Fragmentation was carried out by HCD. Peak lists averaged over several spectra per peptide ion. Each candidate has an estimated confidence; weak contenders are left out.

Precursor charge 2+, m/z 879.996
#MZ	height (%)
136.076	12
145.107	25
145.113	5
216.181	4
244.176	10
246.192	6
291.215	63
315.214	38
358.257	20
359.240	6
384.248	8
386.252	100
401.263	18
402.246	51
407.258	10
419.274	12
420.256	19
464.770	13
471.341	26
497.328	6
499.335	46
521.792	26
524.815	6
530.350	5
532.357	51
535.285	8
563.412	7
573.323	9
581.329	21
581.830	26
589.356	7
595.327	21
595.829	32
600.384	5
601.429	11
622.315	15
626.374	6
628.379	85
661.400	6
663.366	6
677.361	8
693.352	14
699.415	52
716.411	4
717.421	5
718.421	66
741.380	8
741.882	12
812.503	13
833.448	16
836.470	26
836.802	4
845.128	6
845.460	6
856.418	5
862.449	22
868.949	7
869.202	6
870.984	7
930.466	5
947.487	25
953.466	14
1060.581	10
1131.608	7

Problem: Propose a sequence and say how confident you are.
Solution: {"[+144.1021]-VAAIEALNDGELQK[+144.1021]": "secure, 99%"}

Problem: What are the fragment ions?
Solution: 386.252 is b3; 628.379 is b5; 718.421 is y5; 291.215 is y1; 699.415 is b6; 532.357 is y3; 402.246 is y2-NH3; 499.335 is b4; 315.214 is b2; 471.341 is a4; 145.107 is whole tag; 947.487 is y7; 358.257 is a3; 401.263 is y2-H2O; 833.448 is y6; 622.315 is y10-NH3(2+); 812.503 is b7; 419.274 is y2; 244.176 is b1; 1060.581 is y8; 870.984 is prec-H2O(2+); 1131.608 is y9; 661.400 is y4; 600.384 is a5; 930.466 is y7-NH3; 216.181 is a1

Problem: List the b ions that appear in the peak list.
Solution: b1, b2, b3, b4, b5, b6 and b7.